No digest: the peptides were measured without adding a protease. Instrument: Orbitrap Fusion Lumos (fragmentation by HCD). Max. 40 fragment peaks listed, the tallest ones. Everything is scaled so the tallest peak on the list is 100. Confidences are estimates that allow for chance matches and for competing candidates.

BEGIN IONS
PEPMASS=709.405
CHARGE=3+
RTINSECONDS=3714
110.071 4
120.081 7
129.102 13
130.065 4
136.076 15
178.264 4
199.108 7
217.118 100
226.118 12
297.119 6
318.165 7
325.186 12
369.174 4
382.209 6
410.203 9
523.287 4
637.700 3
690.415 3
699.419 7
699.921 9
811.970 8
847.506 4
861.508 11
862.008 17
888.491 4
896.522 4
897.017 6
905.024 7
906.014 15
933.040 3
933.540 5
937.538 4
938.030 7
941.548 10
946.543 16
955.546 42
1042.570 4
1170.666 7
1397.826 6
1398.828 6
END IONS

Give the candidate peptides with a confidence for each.
[-17.0265]-QNALLVRYTKKVPQVSTPT
Estimated probability: 99%
Alternative assignments: none close

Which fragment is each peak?
136.076,Y immonium
199.108,y2-18
217.118,y2
226.118,internal PQ
297.119,b3
318.165,y3
325.186,internal VPQ
382.209,a4
410.203,b4
523.287,b5
690.415,b12-18(2+)
699.419,b12(2+)
699.921,b12(2+) 13C
811.970,b14(2+)
861.508,b15(2+)
862.008,b15(2+) 13C
905.024,b16(2+)
946.543,b17-18(2+)
955.546,b17(2+)
1042.570,b9
1170.666,b10
1397.826,b12
1398.828,b12 13C

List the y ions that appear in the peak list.
y2 and y3.

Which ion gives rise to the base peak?
The peak at m/z 217.118 belongs to y2, i.e. the last 2 residues (PT), charge 1+.

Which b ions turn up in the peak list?
b3, b4, b5, b9, b10, b12, b14, b15, b16 and b17.